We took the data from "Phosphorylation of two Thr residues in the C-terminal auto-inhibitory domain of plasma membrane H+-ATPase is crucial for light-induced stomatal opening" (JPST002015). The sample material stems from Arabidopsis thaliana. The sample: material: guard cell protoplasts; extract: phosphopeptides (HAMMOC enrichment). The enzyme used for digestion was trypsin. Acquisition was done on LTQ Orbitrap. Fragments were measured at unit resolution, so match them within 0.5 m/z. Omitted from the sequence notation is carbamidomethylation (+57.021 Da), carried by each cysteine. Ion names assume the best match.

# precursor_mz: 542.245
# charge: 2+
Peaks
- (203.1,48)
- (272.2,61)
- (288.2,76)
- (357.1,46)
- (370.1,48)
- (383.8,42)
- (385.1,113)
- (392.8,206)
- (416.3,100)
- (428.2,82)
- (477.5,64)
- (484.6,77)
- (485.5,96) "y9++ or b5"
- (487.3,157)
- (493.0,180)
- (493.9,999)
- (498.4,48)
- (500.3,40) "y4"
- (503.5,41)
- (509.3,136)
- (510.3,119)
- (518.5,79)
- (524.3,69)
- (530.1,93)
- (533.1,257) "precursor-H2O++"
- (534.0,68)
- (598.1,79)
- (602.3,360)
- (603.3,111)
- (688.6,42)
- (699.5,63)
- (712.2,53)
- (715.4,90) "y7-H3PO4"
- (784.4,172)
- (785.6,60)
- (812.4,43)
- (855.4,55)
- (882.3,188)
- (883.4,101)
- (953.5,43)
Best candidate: NGVDVVS[+79.9663]GTR (prob. 0.75) / NGVDVVSGT[+79.9663]R (prob. 0.05) / something else (prob. 0.20)
Too few site-determining ions to place the modification firmly.
Neutral mass: 1082.475 Da